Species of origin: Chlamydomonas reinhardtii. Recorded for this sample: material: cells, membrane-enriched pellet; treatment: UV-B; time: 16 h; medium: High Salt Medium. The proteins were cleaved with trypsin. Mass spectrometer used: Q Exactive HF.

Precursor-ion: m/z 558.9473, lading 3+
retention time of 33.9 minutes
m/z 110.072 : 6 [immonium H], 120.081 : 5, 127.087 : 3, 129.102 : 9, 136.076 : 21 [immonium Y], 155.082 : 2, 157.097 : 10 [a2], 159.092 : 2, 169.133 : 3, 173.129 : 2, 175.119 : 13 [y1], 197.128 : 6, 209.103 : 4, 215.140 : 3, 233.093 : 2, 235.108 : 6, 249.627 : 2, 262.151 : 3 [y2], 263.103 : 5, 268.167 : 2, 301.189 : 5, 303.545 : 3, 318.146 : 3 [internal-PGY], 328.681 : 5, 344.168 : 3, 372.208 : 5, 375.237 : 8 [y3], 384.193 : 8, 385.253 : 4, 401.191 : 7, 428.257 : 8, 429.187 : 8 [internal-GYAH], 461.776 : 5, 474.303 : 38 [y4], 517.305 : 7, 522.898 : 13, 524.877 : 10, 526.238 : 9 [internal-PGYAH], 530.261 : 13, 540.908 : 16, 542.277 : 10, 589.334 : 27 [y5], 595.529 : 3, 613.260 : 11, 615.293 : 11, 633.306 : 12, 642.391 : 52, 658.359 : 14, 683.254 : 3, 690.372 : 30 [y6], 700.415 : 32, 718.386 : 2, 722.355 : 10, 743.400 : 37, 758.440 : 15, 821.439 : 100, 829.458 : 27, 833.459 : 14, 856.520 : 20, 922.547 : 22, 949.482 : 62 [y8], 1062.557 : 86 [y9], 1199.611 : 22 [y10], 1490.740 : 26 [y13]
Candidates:
1. SPGYAHLQMTDVISR [99%]
Modified residues: none | Formula: C72H115N21O23S | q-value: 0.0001 | Species: Chlamydomonas reinhardtii | Precursor neutral mass: 1673.820 Da | Order not shown by the fragments: S1-P2, G3-A5, Q8-M9